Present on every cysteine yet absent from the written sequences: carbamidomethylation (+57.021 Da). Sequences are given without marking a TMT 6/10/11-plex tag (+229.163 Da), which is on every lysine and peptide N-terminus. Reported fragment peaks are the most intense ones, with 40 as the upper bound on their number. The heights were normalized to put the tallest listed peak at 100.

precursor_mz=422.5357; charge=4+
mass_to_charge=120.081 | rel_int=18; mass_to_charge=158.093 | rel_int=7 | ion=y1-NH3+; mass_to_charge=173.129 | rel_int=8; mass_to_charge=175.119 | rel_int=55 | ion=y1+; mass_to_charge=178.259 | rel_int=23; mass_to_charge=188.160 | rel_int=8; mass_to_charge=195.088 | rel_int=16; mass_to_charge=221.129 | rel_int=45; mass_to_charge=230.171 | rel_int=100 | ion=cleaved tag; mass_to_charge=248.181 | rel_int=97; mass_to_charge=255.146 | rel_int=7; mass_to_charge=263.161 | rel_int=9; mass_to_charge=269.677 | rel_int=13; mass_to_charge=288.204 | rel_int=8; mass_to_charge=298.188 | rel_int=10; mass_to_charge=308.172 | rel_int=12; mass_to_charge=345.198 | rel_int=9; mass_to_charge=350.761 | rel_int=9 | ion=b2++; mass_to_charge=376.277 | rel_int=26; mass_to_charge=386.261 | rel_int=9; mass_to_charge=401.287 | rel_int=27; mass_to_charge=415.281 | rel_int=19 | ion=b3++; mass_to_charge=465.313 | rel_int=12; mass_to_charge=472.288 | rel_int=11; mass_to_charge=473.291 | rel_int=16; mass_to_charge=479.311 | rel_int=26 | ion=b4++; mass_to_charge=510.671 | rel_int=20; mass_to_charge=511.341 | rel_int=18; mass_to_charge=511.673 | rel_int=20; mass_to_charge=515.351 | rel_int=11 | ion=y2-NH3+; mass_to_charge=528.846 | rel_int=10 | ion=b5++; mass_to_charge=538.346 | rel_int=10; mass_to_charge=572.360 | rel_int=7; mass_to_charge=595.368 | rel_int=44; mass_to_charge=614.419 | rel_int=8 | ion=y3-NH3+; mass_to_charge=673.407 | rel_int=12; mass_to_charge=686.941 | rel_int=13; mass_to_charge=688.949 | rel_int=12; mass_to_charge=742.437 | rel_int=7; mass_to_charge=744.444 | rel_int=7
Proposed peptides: {"LKEQVVKR": 0.99}
Mods: only the fixed ones
Chemical formula: C68[13C]12H142N17[15N]3O18
Error: +0.7 ppm
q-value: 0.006
Source protein: aldose reductase (Akr1b1, G3HH30)
Taxon: Cricetulus griseus

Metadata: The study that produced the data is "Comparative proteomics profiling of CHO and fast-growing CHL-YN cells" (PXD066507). The biological source of the sample is Cricetulus griseus. The study compares the proteomes of antibody-producing Chinese hamster lung (CHL-YN) cells, antibody-producing CHO-K1 cells and Chinese hamster lung tissue. The aim is to find which features of the fast-growing CHL-YN host come from the tissue and which are unique to the cell line. Biological triplicates of each group were TMT10plex-labelled, pooled and fractionated into 24 fractions, so each run holds all groups. Conditions of this sample: tmt channels: CHO-K1-IgG cells, CHL-YN-IgG cells, lung tissue (triplicates); fraction: 24. Protein digestion was performed with trypsin. For these measurements the instrument was Orbitrap Fusion Lumos and fragmentation was done by HCD.